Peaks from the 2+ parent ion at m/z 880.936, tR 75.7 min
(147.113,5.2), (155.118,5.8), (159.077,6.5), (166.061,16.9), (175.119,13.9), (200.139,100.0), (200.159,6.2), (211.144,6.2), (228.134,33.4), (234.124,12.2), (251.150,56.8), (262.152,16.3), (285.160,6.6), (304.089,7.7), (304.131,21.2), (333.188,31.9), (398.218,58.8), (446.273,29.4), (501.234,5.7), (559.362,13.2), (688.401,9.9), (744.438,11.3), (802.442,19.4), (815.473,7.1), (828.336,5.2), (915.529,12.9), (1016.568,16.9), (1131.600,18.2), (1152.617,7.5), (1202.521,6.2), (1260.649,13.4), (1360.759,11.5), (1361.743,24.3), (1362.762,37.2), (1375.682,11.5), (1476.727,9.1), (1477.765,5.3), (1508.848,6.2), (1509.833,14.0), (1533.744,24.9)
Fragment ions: y(1) +R (175.119), y(2) +S (262.152), y(3) +A (333.188), y(4) +L (446.273), y(5) +I (559.362), y(6) +E (688.401), y(7) +N (802.442), y(8) +L (915.529), y(9) +T (1016.568), y(10) +D (1131.600), y(11) +E (1260.649), y(12) +D (1375.682), y(13) +T (1476.727), y(14) +G (1533.744), b(2) +(cam)-GL (228.134), b(3) +G (285.160), b(5) +TD (501.234), b(11) (1202.521), b(8)-H2O (828.336), a(2) (200.139), internal GT (159.077)
Top candidate: (cam)-GLGTDEDTLNEILASR
P(correct): 0.65

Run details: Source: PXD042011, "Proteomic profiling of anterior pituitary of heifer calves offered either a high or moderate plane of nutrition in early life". The sample derives from Bos taurus. Sample conditions: material: anterior pituitary; time: 21 weeks of age. Protease: trypsin. For these measurements the instrument was Q Exactive HF and fragmentation was done by HCD.